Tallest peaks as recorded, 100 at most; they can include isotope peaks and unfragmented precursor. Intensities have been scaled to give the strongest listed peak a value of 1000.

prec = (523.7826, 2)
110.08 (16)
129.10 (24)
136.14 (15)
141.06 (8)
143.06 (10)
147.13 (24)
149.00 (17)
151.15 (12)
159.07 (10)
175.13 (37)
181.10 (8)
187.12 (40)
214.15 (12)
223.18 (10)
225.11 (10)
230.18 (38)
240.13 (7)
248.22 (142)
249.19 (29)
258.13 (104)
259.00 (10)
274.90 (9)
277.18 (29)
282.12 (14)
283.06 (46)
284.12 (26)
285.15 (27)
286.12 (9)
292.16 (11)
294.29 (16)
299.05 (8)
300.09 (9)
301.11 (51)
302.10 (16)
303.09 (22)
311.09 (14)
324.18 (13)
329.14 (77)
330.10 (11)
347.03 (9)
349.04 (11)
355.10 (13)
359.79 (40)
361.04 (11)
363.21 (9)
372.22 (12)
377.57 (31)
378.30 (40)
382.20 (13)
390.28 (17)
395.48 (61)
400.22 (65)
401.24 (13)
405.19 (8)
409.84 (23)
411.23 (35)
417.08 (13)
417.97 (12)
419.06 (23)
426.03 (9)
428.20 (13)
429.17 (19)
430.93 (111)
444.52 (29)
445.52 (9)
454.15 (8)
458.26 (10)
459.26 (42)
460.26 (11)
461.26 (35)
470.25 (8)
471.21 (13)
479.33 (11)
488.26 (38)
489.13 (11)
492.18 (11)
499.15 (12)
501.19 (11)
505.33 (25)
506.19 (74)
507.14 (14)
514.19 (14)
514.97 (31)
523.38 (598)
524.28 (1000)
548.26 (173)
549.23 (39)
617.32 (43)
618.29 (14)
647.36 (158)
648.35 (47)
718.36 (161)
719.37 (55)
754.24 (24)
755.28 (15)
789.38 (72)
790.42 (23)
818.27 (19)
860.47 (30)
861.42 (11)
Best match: ADAAAVSASKR
How sure: firm
Modified residues: none | Explained intensity: 37% | Cleavages seen: 10 of 10 | Protein match: Isoform 2 of Deoxyuridine 5'-triphosphate nucleotidohydrolase (Dut, Q9CQ43-2) | Position in protein: 43-53 | Protein's organism: Mus musculus | Residues the ladder does not order: none
Annotated peaks: a2 = 159.07; y1 = 175.13; b2 = 187.12; a3 = 230.18; b3-18 = 240.13; b3 = 258.13; y2-18 = 285.15; a4 = 301.11; y2 = 303.09; b4-18 = 311.09; y6(2+) = 324.18; b4 = 329.14; y7(2+) = 359.79; b5-18 = 382.20; y3 = 390.28; y8(2+) = 395.48; b5 = 400.22; b5 isotope = 401.24; y9(2+) = 430.93; y4 = 461.26; a6 = 471.21; y10(2+) = 488.26; b6 = 499.15; parent-18(2+) = 514.97; y5 = 548.26; y5 isotope = 549.23; y6 = 647.36; y6 isotope = 648.35; y7 = 718.36; y7 isotope = 719.37; y8 = 789.38; y8 isotope = 790.42; y9 = 860.47; y9 isotope = 861.42

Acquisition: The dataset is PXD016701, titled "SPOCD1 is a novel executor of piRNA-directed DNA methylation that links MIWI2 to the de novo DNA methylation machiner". Organism: Mus musculus. The sample: material: foetal testis; time: embryonic day 16.5; genotype: wild type; treatment: benzonase; extract: anti-HA immunoprecipitation. Digested with trypsin. Instrument and fragmentation method: Orbitrap Fusion Lumos, HCD. Fragment m/z values are accurate only to about 0.5.